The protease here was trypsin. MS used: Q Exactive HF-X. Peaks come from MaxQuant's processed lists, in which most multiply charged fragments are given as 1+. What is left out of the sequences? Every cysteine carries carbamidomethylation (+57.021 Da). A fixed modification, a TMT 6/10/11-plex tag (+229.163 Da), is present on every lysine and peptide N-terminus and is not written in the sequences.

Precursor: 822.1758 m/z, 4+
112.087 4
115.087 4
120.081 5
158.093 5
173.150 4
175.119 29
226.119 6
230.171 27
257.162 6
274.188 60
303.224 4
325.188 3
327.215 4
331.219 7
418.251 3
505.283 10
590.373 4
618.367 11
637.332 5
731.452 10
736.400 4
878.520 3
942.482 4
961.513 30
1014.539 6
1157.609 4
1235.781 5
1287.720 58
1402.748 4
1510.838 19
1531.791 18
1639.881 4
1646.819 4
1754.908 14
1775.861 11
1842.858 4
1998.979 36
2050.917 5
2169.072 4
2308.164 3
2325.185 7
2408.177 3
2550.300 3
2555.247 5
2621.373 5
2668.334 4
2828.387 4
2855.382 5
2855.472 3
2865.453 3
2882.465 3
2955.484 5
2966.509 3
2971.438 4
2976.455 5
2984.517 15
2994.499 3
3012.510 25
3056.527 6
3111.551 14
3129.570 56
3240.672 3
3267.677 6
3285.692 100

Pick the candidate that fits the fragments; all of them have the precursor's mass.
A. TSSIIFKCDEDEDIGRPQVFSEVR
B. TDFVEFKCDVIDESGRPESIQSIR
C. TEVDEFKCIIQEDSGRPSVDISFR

Answer: A (TSSIIFKCDEDEDIGRPQVFSEVR). Series b and y, matched ions: 31 for A, 4 for B and 7 for C.

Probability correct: 99%
Labelled peaks: {"immonium R-NH3": 112.087, "immonium F": 120.081, "y1-NH3+": 158.093, "y1+": 175.119, "internal PQ": 226.119, "intact tag": 230.171, "y2-NH3+": 257.162, "y2+": 274.188, "a1+": 303.224, "internal PQV": 325.188, "internal IGR": 327.215, "b1+": 331.219, "b2+": 418.251, "b3+": 505.283, "a4+": 590.373, "b4+": 618.367, "y5+": 637.332, "b5+": 731.452, "y6+": 736.400, "b6+": 878.520, "b12++": 942.482, "y8+": 961.513, "y10-NH3+": 1157.609, "b7+": 1235.781, "y11+": 1287.720, "y12+": 1402.748, "b9+": 1510.838, "y13+": 1531.791, "b10+": 1639.881, "y14+": 1646.819, "b11+": 1754.908, "y15+": 1775.861, "b13+": 1998.979, "y17+": 2050.917, "b15+": 2169.072, "b16-NH3+": 2308.164, "b16+": 2325.185, "y18+": 2408.177, "b18+": 2550.300, "y19+": 2555.247, "y20+": 2668.334, "b21-H2O+": 2865.453, "y23+": 2955.484, "a22+": 2984.517, "b22-H2O+": 2994.499, "b22+": 3012.510, "precursor+": 3285.692}